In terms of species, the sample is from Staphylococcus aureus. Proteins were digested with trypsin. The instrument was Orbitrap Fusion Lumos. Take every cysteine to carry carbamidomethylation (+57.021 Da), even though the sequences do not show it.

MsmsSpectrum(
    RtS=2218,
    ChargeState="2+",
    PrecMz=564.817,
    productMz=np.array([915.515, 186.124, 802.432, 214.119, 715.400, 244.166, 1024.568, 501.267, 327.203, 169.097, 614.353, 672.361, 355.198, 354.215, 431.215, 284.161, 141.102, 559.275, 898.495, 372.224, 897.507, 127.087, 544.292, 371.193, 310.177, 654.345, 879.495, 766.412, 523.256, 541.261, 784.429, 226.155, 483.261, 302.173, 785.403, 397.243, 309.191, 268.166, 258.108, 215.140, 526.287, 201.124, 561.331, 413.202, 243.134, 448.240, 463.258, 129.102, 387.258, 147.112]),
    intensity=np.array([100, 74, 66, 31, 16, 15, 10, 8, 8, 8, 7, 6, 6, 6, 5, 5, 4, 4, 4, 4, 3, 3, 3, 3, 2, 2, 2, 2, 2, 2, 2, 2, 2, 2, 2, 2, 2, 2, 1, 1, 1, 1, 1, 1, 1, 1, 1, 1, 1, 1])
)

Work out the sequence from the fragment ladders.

The neutral mass is 1127.619 Da for the 2+ precursor at m/z 564.817.

y ions, from the C-terminus, starting at water plus a proton (19.018):
y1 147.112: +128.094 = K
y2 244.166: +97.054 = P
y3 372.224: +128.058 = Q
y4 501.267: +129.043 = E
y5 614.353: +113.086 = L/I
y6 715.400: +101.047 = T
y7 802.432: +87.032 = S
y8 915.515: +113.083 = L/I
MH+ minus the last y ion: 213.11 = perhaps G + R, or N + V (order unknown)

The b ladder begins at 1.007 (a proton) and is read from the N-terminus:
b2 214.119: +213.112 = perhaps G + R, or N + V (order unknown)
b3 327.203: +113.084 = L/I

Putting the steps together: <213.112>LSTLEQPK. This is not a full sequence. I and L are not distinguished.

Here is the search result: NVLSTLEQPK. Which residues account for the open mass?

The gap of 213.112 is NV, calculated 213.111.
The peptide's calculated mass is 1127.619 Da.

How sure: 99%
Explained peaks: y1-H2O (129.102); y1 (147.112); a2 (186.124); int. LS (201.124); b2 (214.119); int. TL (215.140); y2-H2O (226.155); int. LE (243.134); y2 (244.166); int. EQ (258.108); int. LST-H2O (284.161); int. LST (302.173); b3-H2O (309.191); b3-NH3 (310.177); b3 (327.203); y3-H2O (354.215); y3-NH3 (355.198); int. LEQ (371.193); y3 (372.224); int. STLE (431.215); y4-H2O (483.261); y4 (501.267); y5 (614.353); y6 (715.400); y7-NH3 (785.403); y7 (802.432); y8-H2O (897.507); y8-NH3 (898.495); y8 (915.515)